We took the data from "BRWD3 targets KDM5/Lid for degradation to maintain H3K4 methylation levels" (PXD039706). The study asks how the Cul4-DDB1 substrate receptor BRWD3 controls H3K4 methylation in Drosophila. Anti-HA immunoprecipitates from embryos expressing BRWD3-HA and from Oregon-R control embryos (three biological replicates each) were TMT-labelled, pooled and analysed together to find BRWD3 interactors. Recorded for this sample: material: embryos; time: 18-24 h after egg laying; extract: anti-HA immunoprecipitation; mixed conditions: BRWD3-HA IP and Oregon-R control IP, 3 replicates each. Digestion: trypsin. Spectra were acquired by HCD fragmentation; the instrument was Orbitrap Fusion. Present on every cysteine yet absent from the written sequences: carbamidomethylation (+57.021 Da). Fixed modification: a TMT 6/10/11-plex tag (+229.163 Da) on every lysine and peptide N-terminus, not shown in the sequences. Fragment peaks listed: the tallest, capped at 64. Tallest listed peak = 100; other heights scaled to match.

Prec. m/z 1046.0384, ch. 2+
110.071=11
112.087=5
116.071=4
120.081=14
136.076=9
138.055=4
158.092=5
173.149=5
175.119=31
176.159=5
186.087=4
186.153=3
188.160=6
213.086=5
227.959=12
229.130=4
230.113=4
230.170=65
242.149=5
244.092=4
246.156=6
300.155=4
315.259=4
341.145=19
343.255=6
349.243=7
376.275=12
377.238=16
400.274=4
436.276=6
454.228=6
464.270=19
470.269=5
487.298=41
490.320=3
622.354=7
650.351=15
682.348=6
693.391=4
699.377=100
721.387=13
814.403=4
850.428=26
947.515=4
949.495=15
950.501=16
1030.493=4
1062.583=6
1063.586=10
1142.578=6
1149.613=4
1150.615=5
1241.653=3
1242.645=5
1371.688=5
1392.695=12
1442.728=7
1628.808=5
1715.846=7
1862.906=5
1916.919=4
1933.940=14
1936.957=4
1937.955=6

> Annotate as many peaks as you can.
[(175.119, "y1"), (246.156, "y2"), (487.298, "y4"), (699.377, "y6"), (814.403, "y7"), (1142.578, "y10"), (1241.653, "y11"), (377.238, "b1"), (464.270, "b2"), (650.351, "b3"), (721.387, "b4"), (850.428, "b5"), (949.495, "b6"), (1062.583, "b7"), (1149.613, "b8"), (1392.695, "b10"), (158.092, "y1-NH3"), (229.130, "y2-NH3"), (470.269, "y4-NH3"), (682.348, "y6-NH3"), (349.243, "a1"), (436.276, "a2"), (622.354, "a3"), (693.391, "a4"), (213.086, "internal DP"), (242.149, "internal QI"), (244.092, "internal QD"), (300.155, "internal AEV"), (341.145, "internal QDP"), (454.228, "internal PDQI"), (112.087, "imm(R-NH3)"), (120.081, "imm(F)"), (230.170, "intact tag"), (950.501, "b6 isotope"), (1150.615, "b8 isotope")]

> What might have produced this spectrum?
FSWAEVLSQDPDQIAR (prob. 0.99)